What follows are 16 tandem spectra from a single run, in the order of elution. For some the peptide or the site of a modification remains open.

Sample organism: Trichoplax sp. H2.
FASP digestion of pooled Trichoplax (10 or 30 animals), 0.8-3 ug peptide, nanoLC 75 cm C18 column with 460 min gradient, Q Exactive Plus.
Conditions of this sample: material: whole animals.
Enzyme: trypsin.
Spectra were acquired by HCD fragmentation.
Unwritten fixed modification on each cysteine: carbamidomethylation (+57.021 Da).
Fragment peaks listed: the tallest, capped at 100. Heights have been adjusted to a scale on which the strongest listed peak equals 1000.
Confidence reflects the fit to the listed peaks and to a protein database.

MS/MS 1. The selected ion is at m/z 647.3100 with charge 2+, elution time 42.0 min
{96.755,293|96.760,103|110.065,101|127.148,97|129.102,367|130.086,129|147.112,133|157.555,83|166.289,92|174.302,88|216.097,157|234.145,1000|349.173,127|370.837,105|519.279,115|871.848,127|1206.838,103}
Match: TNGCDKVGIDSK
Confidence: probable, 90%
Peaks accounted for: 129.10 y1-H2O; 130.09 y1-NH3; 147.11 y1; 216.10 b2; 234.15 y2; 349.17 y3; 519.28 y5

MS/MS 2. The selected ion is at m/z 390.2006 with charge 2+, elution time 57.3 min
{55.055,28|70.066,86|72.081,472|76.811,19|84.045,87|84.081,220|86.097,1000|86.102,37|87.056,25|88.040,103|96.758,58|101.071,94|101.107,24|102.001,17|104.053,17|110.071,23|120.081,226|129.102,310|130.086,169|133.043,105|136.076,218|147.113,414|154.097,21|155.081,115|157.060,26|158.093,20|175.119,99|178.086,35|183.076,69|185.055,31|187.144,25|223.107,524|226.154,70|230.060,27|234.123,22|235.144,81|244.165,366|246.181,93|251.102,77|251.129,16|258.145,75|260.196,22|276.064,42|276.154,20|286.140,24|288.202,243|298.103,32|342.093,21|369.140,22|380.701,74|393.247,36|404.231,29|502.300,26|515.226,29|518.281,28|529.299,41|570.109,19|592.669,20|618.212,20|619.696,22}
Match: SYLGDPK
Confidence: likely, 65%
Peaks accounted for: 70.07 imm(P); 84.08 imm(K-NH3); 86.10 imm(L/I); 88.04 imm(D); 101.11 imm(K); 129.10 y1-H2O; 130.09 y1-NH3; 136.08 imm(Y); 147.11 y1; 223.11 a2; 226.15 y2-H2O; 244.17 y2; 251.10 b2; 286.14 internal-LGD; 529.30 y5

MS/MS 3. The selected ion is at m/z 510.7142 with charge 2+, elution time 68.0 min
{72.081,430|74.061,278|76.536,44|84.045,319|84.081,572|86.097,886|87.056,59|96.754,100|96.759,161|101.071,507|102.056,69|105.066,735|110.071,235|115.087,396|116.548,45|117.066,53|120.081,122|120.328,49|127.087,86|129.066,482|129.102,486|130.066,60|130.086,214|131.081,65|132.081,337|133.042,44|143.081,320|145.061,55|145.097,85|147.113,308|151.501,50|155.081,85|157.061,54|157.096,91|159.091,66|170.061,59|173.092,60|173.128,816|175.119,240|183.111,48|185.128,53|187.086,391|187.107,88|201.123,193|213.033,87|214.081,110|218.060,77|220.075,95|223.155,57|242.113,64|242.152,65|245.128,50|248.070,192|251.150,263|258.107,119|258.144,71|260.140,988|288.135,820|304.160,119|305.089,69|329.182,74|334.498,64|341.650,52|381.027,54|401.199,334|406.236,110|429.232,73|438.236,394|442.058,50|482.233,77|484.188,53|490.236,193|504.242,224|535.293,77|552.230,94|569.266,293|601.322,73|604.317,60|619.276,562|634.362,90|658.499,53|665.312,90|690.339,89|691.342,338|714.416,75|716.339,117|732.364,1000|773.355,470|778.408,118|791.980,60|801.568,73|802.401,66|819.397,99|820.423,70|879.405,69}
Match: SCGFSYSGR
Confidence: probable, 90%
Peaks accounted for: 120.08 imm(F); 133.04 imm(C(cam)); 175.12 y1; 220.08 a2; 248.07 b2; 305.09 b3; 482.23 y4; 569.27 y5; 716.34 y6; 773.36 y7
Apparently also in the isolation window: SGPGSVLM(ox)QK (2+, m/z 510.26): 145.06 b2; 147.11 y1; 242.11 b3; 535.29 y4; 634.36 y5; 778.41 y7

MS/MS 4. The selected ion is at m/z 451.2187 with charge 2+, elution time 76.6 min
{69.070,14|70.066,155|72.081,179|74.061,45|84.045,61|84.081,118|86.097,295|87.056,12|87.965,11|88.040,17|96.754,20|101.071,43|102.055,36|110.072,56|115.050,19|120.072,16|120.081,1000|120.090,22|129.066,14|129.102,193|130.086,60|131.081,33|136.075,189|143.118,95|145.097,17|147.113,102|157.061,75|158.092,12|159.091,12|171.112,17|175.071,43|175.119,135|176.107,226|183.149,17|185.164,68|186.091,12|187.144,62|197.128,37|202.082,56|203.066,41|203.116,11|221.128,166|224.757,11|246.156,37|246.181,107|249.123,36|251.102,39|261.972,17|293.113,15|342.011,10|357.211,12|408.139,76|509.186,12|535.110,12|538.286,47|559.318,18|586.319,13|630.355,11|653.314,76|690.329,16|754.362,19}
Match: FTDYEVK
Confidence: confident, 99%
Peaks accounted for: 72.08 imm(V); 74.06 imm(T); 84.05 imm(E-H2O); 84.08 imm(K-NH3); 88.04 imm(D); 102.06 imm(E); 120.08 imm(F); 129.10 y1-H2O; 130.09 y1-NH3; 136.08 imm(Y); 147.11 y1; 221.13 a2; 246.18 y2; 249.12 b2; 293.11 internal-YE; 357.21 y3-H2O; 408.14 internal-DYE; 509.19 internal-TDYE; 538.29 y4; 653.31 y5; 754.36 y6

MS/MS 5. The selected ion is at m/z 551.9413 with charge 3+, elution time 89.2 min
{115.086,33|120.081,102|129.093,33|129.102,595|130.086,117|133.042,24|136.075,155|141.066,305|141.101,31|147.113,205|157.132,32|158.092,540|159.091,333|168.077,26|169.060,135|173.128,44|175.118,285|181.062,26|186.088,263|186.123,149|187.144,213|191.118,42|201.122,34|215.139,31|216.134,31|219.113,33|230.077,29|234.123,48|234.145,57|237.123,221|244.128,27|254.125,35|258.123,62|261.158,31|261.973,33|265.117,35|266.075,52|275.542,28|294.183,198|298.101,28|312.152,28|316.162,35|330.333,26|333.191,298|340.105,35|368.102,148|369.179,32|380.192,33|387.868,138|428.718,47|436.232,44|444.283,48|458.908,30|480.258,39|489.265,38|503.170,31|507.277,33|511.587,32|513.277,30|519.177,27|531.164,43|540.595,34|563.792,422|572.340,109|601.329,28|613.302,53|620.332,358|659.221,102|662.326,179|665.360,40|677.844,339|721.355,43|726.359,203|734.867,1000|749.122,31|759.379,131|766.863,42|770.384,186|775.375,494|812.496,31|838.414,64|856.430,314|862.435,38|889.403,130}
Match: NANDINRPPPEFNR
Confidence: confident, 99%
Peaks accounted for: 120.08 imm(F); 158.09 a2; 168.08 b2-H2O; 169.06 b2-NH3; 175.12 y1; 186.09 b2; 230.08 internal-ND; 380.19 y6 2+; 428.72 y7 2+; 436.23 y3; 563.79 y9 2+; 620.33 y10 2+; 662.33 y5; 677.84 y11 2+; 726.36 y12-NH3 2+; 734.87 y12 2+; 759.38 y6; 770.38 y13 2+; 838.41 y7-H2O; 856.43 y7

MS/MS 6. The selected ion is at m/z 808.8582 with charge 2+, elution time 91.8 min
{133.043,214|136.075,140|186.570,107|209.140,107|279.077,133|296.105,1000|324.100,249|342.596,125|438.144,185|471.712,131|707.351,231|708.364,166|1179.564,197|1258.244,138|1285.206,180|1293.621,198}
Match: CYNEETLTQTETK
Confidence: probable, 90%
Peaks accounted for: 133.04 a1; 136.08 imm(Y); 296.11 a2; 324.10 b2; 438.14 b3; 707.35 y6; 1179.56 y10; 1293.62 y11

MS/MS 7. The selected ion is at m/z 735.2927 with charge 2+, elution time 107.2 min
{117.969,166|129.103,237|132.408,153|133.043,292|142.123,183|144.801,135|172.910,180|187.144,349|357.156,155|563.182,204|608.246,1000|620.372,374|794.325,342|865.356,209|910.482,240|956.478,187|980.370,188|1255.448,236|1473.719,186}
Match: ITCDDAWGTCDR
Confidence: probable, 90%
Peaks accounted for: 133.04 imm(C(cam)); 187.14 a2; 357.16 b3-H2O; 608.25 y5; 794.33 y6; 865.36 y7; 1255.45 y10

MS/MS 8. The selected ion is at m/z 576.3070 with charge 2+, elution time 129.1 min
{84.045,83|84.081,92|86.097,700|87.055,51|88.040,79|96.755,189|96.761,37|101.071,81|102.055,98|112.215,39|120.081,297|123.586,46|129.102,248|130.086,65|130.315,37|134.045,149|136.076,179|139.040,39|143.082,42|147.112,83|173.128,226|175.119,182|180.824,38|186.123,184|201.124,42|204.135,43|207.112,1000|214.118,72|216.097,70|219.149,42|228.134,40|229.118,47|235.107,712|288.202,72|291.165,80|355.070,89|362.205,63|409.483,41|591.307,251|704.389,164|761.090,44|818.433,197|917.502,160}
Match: SFVNLTQASGK
Confidence: confident, 99%
Peaks accounted for: 84.05 imm(Q-NH3); 84.08 imm(K-NH3); 86.10 imm(L/I); 87.06 imm(N); 101.07 imm(Q); 120.08 imm(F); 129.10 y1-H2O; 130.09 y1-NH3; 147.11 y1; 186.12 y2-H2O; 204.14 y2; 207.11 a2; 214.12 internal-VN; 216.10 internal-ASG; 228.13 internal-NL; 235.11 b2; 291.17 y3; 362.21 y4; 591.31 y6; 704.39 y7; 818.43 y8; 917.50 y9

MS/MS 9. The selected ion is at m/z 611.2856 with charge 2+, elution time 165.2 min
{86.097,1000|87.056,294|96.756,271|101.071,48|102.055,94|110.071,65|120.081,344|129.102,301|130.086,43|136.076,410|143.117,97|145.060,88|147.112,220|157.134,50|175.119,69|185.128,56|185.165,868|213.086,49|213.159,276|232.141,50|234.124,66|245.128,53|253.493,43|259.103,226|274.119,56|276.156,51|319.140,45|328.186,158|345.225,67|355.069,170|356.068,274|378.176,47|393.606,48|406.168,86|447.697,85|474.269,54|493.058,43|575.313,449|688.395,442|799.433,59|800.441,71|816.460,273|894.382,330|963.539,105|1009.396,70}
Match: LVDPFDSGDEK
Confidence: probable, 90%
Peaks accounted for: 86.10 imm(L/I); 102.06 imm(E); 120.08 imm(F); 129.10 y1-H2O; 130.09 y1-NH3; 147.11 y1; 185.17 a2; 213.09 internal-DP; 213.16 b2; 245.13 internal-PF; 276.16 y2; 328.19 b3; 447.70 y8 2+; 894.38 y8
Apparently also in the isolation window: SGNFQITELGR (2+, m/z 611.31): 145.06 b2; 175.12 y1; 232.14 y2; 259.10 b3; 345.23 y3; 406.17 b4; 474.27 y4; 575.31 y5; 688.40 y6; 816.46 y7

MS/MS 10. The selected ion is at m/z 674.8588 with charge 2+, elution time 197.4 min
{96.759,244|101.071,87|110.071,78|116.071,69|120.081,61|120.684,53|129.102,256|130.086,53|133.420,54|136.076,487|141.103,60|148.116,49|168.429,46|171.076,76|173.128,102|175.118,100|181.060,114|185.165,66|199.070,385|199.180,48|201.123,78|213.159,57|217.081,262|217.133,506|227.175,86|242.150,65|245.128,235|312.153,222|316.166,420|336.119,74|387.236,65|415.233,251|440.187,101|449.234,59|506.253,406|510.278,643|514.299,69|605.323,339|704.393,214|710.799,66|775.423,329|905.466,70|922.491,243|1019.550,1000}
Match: ESIPFAVVGSNTK
Confidence: confident, 99%
Peaks accounted for: 120.08 imm(F); 129.10 y1-H2O; 130.09 y1-NH3; 173.13 internal-SI-CO; 199.07 b2-H2O; 201.12 internal-SI; 217.08 b2; 217.13 internal-PF-CO; 245.13 internal-PF; 312.15 b3-H2O; 316.17 internal-PFA; 415.23 internal-PFAV; 449.23 y4; 506.25 y5; 510.28 y10 2+; 514.30 internal-PFAVV; 605.32 y6; 704.39 y7; 775.42 y8; 905.47 y9-NH3; 922.49 y9; 1019.55 y10

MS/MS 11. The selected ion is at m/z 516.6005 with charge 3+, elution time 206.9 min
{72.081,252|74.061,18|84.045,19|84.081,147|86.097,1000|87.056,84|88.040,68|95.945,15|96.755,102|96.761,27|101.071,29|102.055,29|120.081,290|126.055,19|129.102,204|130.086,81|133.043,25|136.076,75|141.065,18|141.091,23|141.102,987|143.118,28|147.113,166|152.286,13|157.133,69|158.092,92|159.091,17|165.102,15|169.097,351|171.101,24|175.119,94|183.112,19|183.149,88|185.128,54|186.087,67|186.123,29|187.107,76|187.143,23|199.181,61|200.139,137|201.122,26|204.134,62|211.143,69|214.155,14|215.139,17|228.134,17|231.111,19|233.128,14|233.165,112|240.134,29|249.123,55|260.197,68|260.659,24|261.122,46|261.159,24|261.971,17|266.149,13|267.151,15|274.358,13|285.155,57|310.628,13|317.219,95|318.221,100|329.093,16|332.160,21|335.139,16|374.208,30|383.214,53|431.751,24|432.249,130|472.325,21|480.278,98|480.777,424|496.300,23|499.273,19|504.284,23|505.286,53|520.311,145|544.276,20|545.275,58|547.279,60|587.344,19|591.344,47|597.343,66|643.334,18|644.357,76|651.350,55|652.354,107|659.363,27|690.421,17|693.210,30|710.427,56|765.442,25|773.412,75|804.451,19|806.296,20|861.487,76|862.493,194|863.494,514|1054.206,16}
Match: NAVECGLNVAPYIK
Confidence: confident, 99%
Peaks accounted for: 72.08 imm(V); 74.06 y1 2+; 84.05 imm(E-H2O); 84.08 imm(K-NH3); 86.10 imm(L/I); 87.06 a1; 102.06 imm(E); 129.10 y1-H2O; 130.09 y1-NH3; 133.04 imm(C(cam)); 136.08 imm(Y); 147.11 y1; 158.09 a2; 186.09 b2; 260.20 y2; 260.66 y4 2+; 285.16 b3; 332.16 internal-APY; 374.21 internal-PYI; 520.31 y4; 591.34 y5; 690.42 y6; 804.45 y7

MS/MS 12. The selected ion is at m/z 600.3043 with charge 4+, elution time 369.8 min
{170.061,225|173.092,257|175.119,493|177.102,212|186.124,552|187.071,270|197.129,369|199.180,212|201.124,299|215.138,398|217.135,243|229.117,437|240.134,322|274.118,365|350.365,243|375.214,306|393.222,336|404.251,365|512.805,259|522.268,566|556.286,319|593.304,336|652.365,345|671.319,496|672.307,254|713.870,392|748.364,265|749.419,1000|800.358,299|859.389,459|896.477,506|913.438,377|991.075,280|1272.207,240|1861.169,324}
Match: GKTGEEEQLSWEKFPFTGLSK
Confidence: probable, 90%
Peaks accounted for: 186.12 b2; 375.21 y7 2+; 404.25 y4; 652.37 y6; 713.87 y12 2+; 749.42 y7; 859.39 b8; 896.48 y8

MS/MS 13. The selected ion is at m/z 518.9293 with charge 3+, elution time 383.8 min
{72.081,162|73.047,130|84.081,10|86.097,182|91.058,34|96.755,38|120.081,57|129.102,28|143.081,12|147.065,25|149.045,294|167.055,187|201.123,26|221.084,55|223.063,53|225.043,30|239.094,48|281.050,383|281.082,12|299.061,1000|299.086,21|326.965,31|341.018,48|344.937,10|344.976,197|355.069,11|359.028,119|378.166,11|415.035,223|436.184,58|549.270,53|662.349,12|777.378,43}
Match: STFETLVDIICEK
Confidence: probable, 90%
Peaks accounted for: 72.08 imm(V); 84.08 imm(K-NH3); 86.10 imm(L/I); 120.08 imm(F); 129.10 y1-H2O; 436.18 y3; 549.27 y4; 662.35 y5; 777.38 y6

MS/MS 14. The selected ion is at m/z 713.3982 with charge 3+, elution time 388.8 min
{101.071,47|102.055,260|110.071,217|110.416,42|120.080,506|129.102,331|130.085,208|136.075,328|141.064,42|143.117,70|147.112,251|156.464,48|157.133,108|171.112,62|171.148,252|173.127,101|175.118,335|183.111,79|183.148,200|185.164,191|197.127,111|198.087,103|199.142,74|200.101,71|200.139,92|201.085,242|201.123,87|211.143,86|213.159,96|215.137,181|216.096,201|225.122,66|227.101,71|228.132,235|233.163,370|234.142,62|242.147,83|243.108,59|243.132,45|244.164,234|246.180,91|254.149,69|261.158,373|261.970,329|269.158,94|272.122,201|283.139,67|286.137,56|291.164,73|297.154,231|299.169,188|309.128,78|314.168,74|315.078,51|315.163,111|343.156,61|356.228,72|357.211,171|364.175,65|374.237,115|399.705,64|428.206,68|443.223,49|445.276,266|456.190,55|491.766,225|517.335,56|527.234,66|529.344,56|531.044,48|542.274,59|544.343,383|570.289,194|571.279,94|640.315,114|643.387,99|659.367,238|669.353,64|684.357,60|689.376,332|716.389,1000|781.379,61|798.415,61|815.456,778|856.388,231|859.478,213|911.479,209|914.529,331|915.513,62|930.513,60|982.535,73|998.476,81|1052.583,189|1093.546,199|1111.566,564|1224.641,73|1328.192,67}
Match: GGTVQQINIAEIVVGDVAQVK
Confidence: confident, 99%
Peaks accounted for: 101.07 imm(Q); 102.06 imm(E); 129.10 y1-H2O; 130.09 y1-NH3; 147.11 y1; 198.09 b3-H2O; 216.10 b3; 246.18 y2; 272.12 internal-VGD; 286.14 internal-DVA; 297.15 b4-H2O; 299.17 internal-NIA; 314.17 internal-IAE; 315.16 b4; 343.16 internal-GDVA; 356.23 y3-H2O; 357.21 y3-NH3; 374.24 y3; 443.22 b5; 445.28 y4; 544.34 y5; 571.28 b6; 659.37 y6; 684.36 b7; 716.39 y7; 781.38 b8-NH3; 798.42 b8; 815.46 y8; 911.48 b9; 914.53 y9; 982.54 b10; 1093.55 b11-H2O; 1111.57 b11; 1224.64 b12

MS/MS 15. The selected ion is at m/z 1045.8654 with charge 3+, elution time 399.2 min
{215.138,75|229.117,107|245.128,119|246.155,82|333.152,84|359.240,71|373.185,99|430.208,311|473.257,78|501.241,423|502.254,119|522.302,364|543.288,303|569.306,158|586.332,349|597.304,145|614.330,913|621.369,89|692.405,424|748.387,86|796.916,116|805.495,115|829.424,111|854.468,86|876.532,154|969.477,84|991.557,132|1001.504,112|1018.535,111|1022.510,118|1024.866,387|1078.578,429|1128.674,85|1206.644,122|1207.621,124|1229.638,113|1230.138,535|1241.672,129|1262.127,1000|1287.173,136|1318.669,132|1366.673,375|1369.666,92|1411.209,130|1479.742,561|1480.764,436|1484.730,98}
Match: APFGQLPM(ox)LEVDDKVLCQSDAIAVYLAR
Confidence: confident, 99%
Peaks accounted for: 229.12 internal-EV; 245.13 internal-PF; 246.16 y2; 333.15 internal-FGQ; 359.24 y3; 373.19 b4; 430.21 internal-PFGQ; 501.24 b5; 522.30 y4; 543.29 internal-PFGQL; 586.33 a6; 597.30 b6-NH3; 614.33 b6; 621.37 y5; 692.41 y6; 805.50 y7; 876.53 y8; 991.56 y9; 1018.54 y18 2+; 1078.58 y10; 1206.64 y11; 1366.67 y12; 1479.74 y13

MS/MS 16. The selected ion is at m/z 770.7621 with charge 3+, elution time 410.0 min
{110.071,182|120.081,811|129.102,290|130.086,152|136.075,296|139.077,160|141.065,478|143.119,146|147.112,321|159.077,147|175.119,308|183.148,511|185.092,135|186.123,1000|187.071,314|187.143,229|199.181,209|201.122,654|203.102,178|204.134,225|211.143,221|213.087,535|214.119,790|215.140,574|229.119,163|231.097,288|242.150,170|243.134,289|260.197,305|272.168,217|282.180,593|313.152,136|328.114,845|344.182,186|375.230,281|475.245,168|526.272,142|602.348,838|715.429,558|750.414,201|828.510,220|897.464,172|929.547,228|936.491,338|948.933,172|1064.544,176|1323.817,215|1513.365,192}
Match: NVIDSCQGLPLAITLIGGLDLK
Confidence: probable, 90%
Peaks accounted for: 129.10 y1-H2O; 130.09 y1-NH3; 147.11 y1; 186.12 a2; 214.12 b2; 260.20 y2; 282.18 internal-PLA; 375.23 y3; 602.35 y6; 715.43 y7; 828.51 y8; 1323.82 y13